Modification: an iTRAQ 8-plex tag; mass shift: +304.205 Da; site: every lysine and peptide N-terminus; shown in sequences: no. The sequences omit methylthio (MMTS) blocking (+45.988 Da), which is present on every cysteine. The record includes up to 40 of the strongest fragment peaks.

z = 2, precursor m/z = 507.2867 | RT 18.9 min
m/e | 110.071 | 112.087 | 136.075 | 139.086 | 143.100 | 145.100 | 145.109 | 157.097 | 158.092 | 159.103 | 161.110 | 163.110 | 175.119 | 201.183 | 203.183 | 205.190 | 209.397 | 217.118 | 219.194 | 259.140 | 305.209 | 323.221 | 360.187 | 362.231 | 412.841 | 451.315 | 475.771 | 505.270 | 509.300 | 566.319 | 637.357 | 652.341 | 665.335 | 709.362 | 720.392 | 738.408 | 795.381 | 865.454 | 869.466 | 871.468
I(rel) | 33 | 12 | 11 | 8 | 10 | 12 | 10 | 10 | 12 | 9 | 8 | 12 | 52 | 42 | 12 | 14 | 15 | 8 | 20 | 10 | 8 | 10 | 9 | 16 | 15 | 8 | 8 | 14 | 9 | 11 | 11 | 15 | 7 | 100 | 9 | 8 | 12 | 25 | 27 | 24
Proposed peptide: GFGATTR
Confidence: 0.99
PTMs: only the fixed ones
Molecular formula: C37[13C]7H72N13[15N]O13
Calculated mass: 1012.5608 Da
Mass error: -2.0 ppm
Neutral mass: 1012.559 Da
Stretches of unproven order: none
Annotated peaks:
- y1, 175.12
- y5, 505.27
- y6, 652.34
- b1, 362.23
- b2, 509.30
- b3, 566.32
- b4, 637.36
- b5, 738.41
- y1-17, 158.09
- y2-17, 259.14
- y3-17, 360.19
- b5-18, 720.39
- imm R-17, 112.09
- tag ion, 305.21

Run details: Species sampled: Triticum aestivum. Conditions of this sample: strain: near-isogenic line pair qDSI.4B.1-8; material: flag leaf; time: 7 days after anthesis; fraction: 8. The peptides result from digestion with trypsin. Measured on Q Exactive HF.